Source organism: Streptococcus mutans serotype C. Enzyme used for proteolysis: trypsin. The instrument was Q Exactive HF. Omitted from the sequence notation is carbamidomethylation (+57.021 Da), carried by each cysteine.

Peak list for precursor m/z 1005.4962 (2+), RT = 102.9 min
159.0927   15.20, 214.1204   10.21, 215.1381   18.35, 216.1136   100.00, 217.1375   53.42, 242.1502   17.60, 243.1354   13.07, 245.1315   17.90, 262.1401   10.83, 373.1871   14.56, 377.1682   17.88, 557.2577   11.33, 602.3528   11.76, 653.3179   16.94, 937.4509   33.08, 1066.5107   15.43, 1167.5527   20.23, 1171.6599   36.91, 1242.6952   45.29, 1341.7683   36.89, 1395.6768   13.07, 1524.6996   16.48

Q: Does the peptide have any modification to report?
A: None to report.

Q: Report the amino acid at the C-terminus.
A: Lysine, written K.

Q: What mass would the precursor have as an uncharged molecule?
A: The calculation (m/z − 1.00728) × 2 returns 2008.978 Da.

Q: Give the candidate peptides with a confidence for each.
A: {"MIAGLEDITEGNLYIDDK": "90%"}

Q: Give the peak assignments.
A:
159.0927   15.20 n/a, 214.1204   10.21 n/a, 215.1381   18.35 IT internal, 216.1136   100.00 n/a, 217.1375   53.42 a2, 242.1502   17.60 IAG internal, 243.1354   13.07 LE internal, 245.1315   17.90 b2, 262.1401   10.83 y2, 373.1871   14.56 b4, 377.1682   17.88 y3, 557.2577   11.33 n/a, 602.3528   11.76 n/a, 653.3179   16.94 y5, 937.4509   33.08 y8, 1066.5107   15.43 y9, 1167.5527   20.23 y10, 1171.6599   36.91 n/a, 1242.6952   45.29 n/a, 1341.7683   36.89 n/a, 1395.6768   13.07 y12, 1524.6996   16.48 y13

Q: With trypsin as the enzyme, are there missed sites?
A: None present.

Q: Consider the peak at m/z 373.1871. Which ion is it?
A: The annotation at m/z 373.1871 is b4, which stands for the first 4 residues (MIAG), charge 1+.

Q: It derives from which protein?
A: Sn-glycerol-3-phosphate ABC transporter ATP-binding protein UgpC (ugpC, A0AAX1K3J9), residues 50 to 67.

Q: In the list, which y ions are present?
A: y2, y3, y5, y8, y9, y10, y12 and y13.